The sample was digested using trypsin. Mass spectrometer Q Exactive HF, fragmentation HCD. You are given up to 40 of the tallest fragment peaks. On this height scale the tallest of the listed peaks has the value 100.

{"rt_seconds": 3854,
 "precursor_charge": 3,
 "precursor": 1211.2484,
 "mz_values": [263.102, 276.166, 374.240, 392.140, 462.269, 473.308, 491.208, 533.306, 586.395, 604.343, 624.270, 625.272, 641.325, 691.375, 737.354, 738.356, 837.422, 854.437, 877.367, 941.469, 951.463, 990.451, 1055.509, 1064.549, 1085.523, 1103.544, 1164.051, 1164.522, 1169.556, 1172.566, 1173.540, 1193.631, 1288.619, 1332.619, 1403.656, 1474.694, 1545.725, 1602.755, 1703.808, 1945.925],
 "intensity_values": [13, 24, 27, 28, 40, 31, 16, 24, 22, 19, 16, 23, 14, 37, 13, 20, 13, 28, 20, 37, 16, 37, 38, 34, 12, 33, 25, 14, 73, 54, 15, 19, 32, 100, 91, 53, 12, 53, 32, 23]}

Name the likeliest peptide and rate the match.
DFEVSGGGQLLGQPSTINQTGAAAYNNSYSAASVTR
Certainty: almost certain
Other possibilities: none

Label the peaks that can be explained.
b2 263.102, y2 276.166, b3 392.140, y4 462.269, b4 491.208, y5 533.306, y6 604.343, internal PSTINQ 641.325, y7 691.375, y8-NH3 837.422, y8 854.437, b9 877.367, y9 941.469, b10 990.451, y10 1055.509, b11-H2O 1085.523, b11 1103.544, y23-NH3²⁺ 1164.051, y11 1169.556, y23²⁺ 1172.566, b13 1288.619, y12 1332.619, y13 1403.656, y14 1474.694, y15 1545.725, y16 1602.755, y17 1703.808, y19 1945.925